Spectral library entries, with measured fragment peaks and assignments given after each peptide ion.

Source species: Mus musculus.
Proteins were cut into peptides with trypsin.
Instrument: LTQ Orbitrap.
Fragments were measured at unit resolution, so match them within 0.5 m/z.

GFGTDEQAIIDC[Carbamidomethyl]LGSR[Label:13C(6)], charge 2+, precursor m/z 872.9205
269.96	44	?
288.24	32	?
327.26	27	?
365.11	27	?
401.25	378	?
402.22	60	?
408.02	27	?
409.21	32	?
421.42	55	?
442.11	32	?
472.30	76	?
482.29	37	?
499.48	35	?
554.39	39	?
566.81	30	?
585.33	80	?
598.21	155	y5
603.18	999	?
604.22	122	?
613.25	31	?
678.13	36	?
698.16	82	?
712.38	67	?
713.31	268	y6
715.14	32	?
717.22	29	b7-H2O
718.24	145	b7-NH3
719.84	59	?
723.14	38	?
725.48	31	?
738.29	45	?
739.38	31	?
770.45	77	?
788.23	79	b8-H2O
806.31	36	b8
810.33	36	?
812.16	98	?
825.35	45	?
826.37	447	y7
829.45	75	?
830.42	39	?
836.24	93	?
838.13	40	?
850.98	49	?
854.38	466	?
855.34	351	?
856.30	143	?
863.34	66	?
901.17	162	b9-H2O
906.91	37	?
919.24	78	b9
939.32	262	y8
1010.39	213	y9
1014.36	86	b10-H2O
1032.31	91	b10
1121.62	28	?
1138.62	50	?
1147.16	57	?
1267.14	90	?
1267.75	27	?
1382.23	49	?
1402.29	34	?
1420.47	48	b13
1564.07	29	?
Assignment confidence: 0.99

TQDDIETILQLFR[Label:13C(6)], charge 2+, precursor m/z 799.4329
328.26	337	y2
441.34	262	y3
460.22	74	b4
526.43	73	?
540.22	53	?
555.15	104	b5-H2O
568.30	57	?
569.30	519	y4
619.17	57	?
624.87	76	?
662.76	311	?
663.47	105	?
669.13	111	?
682.25	999	y5
684.25	115	b6-H2O
685.13	76	?
686.13	53	?
702.14	149	b6
705.54	79	?
717.99	64	?
719.47	92	?
732.47	62	?
733.92	62	?
750.10	53	?
752.16	56	?
756.42	57	?
768.35	66	?
771.15	67	?
773.00	66	?
777.55	83	?
778.23	99	y6-NH3
781.24	241	?
782.30	395	?
783.77	75	?
784.80	109	?
862.77	59	?
880.23	61	?
883.14	90	?
896.29	326	y7
898.06	186	b8-H2O
899.19	52	?
916.23	186	b8
922.76	72	?
926.00	52	?
933.49	54	?
935.13	69	?
993.57	68	?
1004.27	54	?
1011.38	197	b9-H2O
1024.15	129	?
1025.40	710	y8
1026.43	70	y8 M+1
1029.12	139	b9
1091.88	68	?
1124.48	52	?
1138.45	113	y9
1139.22	106	?
1157.27	121	b10
1252.46	176	b11-H2O
1253.60	131	?
1270.46	435	b11
1368.73	260	y11
1399.40	64	b12-H2O
1417.19	207	?
Assignment confidence: 0.99

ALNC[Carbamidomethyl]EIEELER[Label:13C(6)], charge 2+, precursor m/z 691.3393
249.34	120	?
277.24	89	?
310.13	51	y2
406.18	111	y3-NH3
415.34	72	?
423.08	87	y3
459.29	57	b4
488.83	56	?
497.28	46	?
523.25	44	?
527.20	44	?
534.32	47	y4-H2O
544.37	114	?
552.30	134	y4
553.42	93	?
582.22	53	?
589.39	44	?
590.45	105	y9-H2O++
599.34	489	y9++
634.88	69	?
637.43	49	?
648.33	207	?
649.36	102	?
655.59	88	?
656.43	58	?
663.51	51	y5-H2O
666.60	54	?
669.15	48	?
670.21	134	?
673.49	213	?
674.35	304	?
675.36	116	?
679.41	74	?
681.66	448	?
682.76	855	parent-H2O++
754.51	49	?
764.62	41	?
777.05	46	?
794.51	143	y6
795.51	59	y6 M+1
830.31	103	b7
852.71	50	?
871.54	48	?
885.61	43	?
920.88	53	?
923.35	173	y7
938.36	59	?
939.42	64	?
947.42	61	?
956.67	59	?
959.50	83	b8
976.48	999	?
977.49	136	?
993.72	49	?
1055.40	44	b9-NH3
1072.30	61	?
1082.64	61	?
1083.63	212	y8
1088.30	45	?
1105.53	200	?
1181.60	49	?
1197.58	90	y9
1201.32	77	?
1202.63	50	?
Assignment confidence: 0.99

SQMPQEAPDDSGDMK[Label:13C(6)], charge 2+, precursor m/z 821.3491
284.14	60	y2
347.17	117	b3
355.25	48	?
426.13	52	b4-H2O
542.20	16	?
543.21	61	y5
557.22	39	?
587.34	28	?
639.24	24	y12-H2O++
639.86	34	?
641.13	20	y6-NH3
648.10	905	y12++
648.82	40	?
658.24	76	y6
683.14	62	b6-H2O
684.13	31	?
701.25	199	b6
704.74	32	y13-H2O++
706.27	26	?
712.57	65	?
713.61	758	y13++
718.86	20	?
719.53	17	?
737.31	66	?
753.39	40	?
754.16	107	b7-H2O
755.16	71	?
772.19	444	b7
773.11	24	b7 M+1
785.54	22	?
794.58	48	?
803.15	75	?
803.94	35	?
812.08	32	?
830.43	21	?
852.41	18	?
865.31	22	?
866.02	19	?
869.18	141	b8
870.24	992	y8
871.06	16	y8 M+1
923.18	17	?
938.09	19	?
940.40	73	?
941.27	441	y9
983.37	25	?
984.26	28	b9
1012.28	65	?
1052.25	40	y10-H2O
1069.77	32	?
1070.39	99	y10
1099.22	52	b10
1186.12	22	?
1277.43	20	y12-H2O
1291.40	24	?
1292.31	19	?
1293.63	69	?
1294.61	211	?
1295.36	999	y12
1296.23	22	y12 M+1
1358.19	158	?
1426.50	127	y13
1471.39	16	b14-H2O
1489.21	27	?
Assignment confidence: 0.99

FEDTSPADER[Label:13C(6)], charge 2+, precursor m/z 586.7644
181.25	32	y1
184.23	10	?
186.22	94	?
217.21	27	?
245.16	11	?
249.23	159	a2
277.10	265	b2
284.25	10	?
286.12	16	?
292.26	17	?
293.17	17	?
304.29	26	?
310.17	329	y2
328.15	33	?
329.20	13	?
346.25	17	?
364.03	14	?
374.15	12	?
392.08	143	b3
425.29	35	y3
439.70	18	?
447.22	15	?
465.08	15	?
472.27	17	?
475.00	25	?
479.20	18	?
493.10	141	b4
496.21	16	?
513.24	11	?
518.15	25	?
527.09	19	?
534.10	15	?
536.22	15	?
544.08	59	?
545.07	23	?
551.52	10	?
552.30	14	?
555.64	58	?
559.80	15	?
562.09	282	b5-H2O
563.09	12	b5-H2O M+1
568.01	18	?
568.77	225	?
577.67	640	parent-H2O++
578.46	16	?
593.31	40	y5
679.39	32	?
680.32	379	y6
748.28	14	?
780.27	16	?
781.32	239	y7
827.30	13	?
845.24	67	b8-H2O
863.18	168	b8
878.38	65	y8-H2O
895.74	119	?
896.39	999	y8
943.30	11	?
992.09	12	?
1025.42	36	y9
Assignment confidence: 0.99

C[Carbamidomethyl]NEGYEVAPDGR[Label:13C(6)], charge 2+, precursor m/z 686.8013
237.30	191	?
238.24	336	y2
313.25	126	?
352.06	158	?
353.16	131	?
420.04	238	?
422.33	149	?
441.67	134	?
443.22	123	b4-H2O
444.22	121	?
447.27	119	?
449.67	137	?
450.32	593	y4
514.23	203	?
515.99	307	?
516.62	210	?
517.36	155	?
520.29	597	?
521.30	804	y5
522.78	165	?
535.41	134	?
571.74	283	?
579.18	349	?
596.41	122	?
603.11	146	?
612.29	344	?
614.20	268	?
620.24	217	y6
624.12	136	b5
624.95	136	?
628.31	328	?
632.15	134	?
637.27	180	?
643.19	363	?
650.23	570	?
663.98	225	?
668.23	918	?
669.35	966	?
671.33	281	?
672.46	123	?
674.28	184	?
676.89	949	?
677.68	725	?
736.13	361	?
744.01	137	?
749.33	329	y7
753.17	160	b6
761.45	155	?
762.80	120	?
793.81	178	?
816.66	206	?
835.07	999	?
852.37	690	b7
854.99	333	?
878.73	282	?
890.77	238	?
906.10	557	?
912.43	161	y8
922.92	304	?
927.36	178	?
969.47	289	y9
1019.36	142	?
1098.39	203	y10
1223.38	134	?
Assignment confidence: 0.99